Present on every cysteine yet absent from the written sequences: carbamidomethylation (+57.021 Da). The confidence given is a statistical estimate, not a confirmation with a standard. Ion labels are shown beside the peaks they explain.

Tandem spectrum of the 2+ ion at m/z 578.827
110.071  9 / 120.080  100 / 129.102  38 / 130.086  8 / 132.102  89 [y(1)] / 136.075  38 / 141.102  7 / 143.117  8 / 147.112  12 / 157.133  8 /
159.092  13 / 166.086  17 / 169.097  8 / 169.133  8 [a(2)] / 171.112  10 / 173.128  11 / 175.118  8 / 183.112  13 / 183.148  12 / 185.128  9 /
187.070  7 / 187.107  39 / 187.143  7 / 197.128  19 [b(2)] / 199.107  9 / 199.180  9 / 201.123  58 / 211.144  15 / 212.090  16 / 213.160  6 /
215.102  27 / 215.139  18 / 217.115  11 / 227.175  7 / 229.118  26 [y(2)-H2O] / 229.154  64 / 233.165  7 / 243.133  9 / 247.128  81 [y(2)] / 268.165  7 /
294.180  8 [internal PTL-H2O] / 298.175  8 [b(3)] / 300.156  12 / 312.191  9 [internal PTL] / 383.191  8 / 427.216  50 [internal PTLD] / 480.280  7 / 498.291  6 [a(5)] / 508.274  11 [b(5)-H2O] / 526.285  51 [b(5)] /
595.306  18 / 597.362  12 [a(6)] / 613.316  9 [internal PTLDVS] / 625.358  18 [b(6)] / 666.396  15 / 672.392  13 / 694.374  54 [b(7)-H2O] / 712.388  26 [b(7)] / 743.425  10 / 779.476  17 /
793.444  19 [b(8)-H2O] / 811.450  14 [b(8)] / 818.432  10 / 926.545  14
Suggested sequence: VPTLDVSVVDL (99%)
Modified residues: none
Share of listed intensity explained: 40%
Bonds covered: 8 of 10
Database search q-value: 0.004
Measured neutral mass: 1155.639 Da
Termini: one end was not made by the enzyme
Residues the ladder does not order: V1-P2, L4-D5

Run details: Sample details: organism: human gut metagenome; material: feces (ex vivo cultured gut microbiota). For digestion, trypsin was used. Fragmentation was carried out by HCD, with Orbitrap Exploris 480 as the instrument.